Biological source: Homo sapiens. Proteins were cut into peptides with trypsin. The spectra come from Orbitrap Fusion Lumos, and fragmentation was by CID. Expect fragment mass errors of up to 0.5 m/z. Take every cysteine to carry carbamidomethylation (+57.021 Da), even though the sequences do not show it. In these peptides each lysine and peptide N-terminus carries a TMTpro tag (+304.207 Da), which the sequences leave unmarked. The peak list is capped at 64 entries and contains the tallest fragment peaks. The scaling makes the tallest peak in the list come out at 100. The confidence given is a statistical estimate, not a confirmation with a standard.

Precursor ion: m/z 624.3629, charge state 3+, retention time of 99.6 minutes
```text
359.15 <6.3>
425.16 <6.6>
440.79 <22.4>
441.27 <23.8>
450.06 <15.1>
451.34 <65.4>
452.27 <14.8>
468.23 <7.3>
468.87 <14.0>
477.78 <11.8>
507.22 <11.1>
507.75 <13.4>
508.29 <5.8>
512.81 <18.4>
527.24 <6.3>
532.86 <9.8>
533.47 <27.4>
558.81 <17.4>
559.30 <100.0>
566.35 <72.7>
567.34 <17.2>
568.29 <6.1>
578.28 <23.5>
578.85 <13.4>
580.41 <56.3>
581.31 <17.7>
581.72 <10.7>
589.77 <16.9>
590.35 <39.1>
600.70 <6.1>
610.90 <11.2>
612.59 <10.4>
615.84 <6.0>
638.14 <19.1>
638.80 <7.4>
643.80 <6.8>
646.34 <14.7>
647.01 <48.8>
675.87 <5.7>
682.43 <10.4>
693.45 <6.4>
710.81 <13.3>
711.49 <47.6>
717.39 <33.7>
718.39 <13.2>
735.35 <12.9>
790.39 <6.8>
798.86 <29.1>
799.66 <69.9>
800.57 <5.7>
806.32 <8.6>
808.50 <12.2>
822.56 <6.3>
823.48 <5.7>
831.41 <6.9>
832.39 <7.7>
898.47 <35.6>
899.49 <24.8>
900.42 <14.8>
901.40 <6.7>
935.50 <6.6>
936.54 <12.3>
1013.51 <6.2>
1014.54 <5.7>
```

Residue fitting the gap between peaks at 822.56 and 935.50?
The peaks are 112.94 apart, matching leucine or isoleucine (L/I) with residue mass 113.08.

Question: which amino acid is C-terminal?
K = lysine.

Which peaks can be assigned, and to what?
451.34 (y(1)) | 693.45 (y(3)) | 808.50 (y(4)) | 936.54 (y(5)) | 822.56 (b(4)) | 935.50 (b(5)) | 589.77 (b(7)++) | 580.41 (y(2) or b(2)) | 646.34 (y(8)++ or b(8)++) | 710.81 (b(9)++ or y(9)++)

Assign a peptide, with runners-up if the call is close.
FQELLQDLEK
Est. probability: 0.99

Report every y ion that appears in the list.
y1, y3, y4 and y5.

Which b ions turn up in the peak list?
b4, b5 and b7.

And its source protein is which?
Large ribosomal subunit protein mL64 (GADD45GIP1, Q8TAE8), residues 175 to 184.

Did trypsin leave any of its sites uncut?
No missed cleavages.